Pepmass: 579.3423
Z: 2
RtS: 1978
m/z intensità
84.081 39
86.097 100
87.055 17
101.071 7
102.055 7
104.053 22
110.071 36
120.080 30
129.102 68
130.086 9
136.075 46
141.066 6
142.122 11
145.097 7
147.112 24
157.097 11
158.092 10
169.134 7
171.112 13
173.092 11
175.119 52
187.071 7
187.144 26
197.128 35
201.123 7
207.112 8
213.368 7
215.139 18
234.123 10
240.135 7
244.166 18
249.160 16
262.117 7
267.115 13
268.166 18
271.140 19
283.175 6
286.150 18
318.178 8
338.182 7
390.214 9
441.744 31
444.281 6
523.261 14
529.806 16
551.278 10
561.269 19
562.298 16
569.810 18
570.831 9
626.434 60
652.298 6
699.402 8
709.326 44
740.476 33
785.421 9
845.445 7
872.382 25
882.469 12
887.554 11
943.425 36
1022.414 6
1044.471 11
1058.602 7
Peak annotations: 175.119 y1; 626.434 y5; 740.476 y6; 444.281 y7²⁺; 1058.602 y9; 529.806 y9²⁺; 157.097 b2; 271.140 b3; 158.092 y1-NH3; 129.102 a2; 570.831 parent-NH3²⁺; 84.081 imm(K-NH3); 86.097 imm(L/I); 87.055 imm(N); 120.080 imm(F)
Peptide: VGNFNPILKR
Estimated confidence: 0.70
Runners-up: VGNFNPIIKR (0.30)
Leucine and isoleucine cannot be told apart here.
Likely interfering peptide: ITAYGESNFR (2+, m/z 579.28): 215.139 b2; 523.261 y4; 709.326 y6; 872.382 y7; 943.425 y8; 1044.471 y9

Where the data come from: In terms of species, the sample is from Maribacter sp. MAR_2009_72. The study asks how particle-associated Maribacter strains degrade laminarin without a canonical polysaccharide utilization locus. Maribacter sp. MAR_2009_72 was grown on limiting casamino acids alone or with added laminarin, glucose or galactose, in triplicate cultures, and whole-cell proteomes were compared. The enzyme used for digestion was trypsin. The fragmentation method was HCD, and the measurements were made on Q Exactive HF.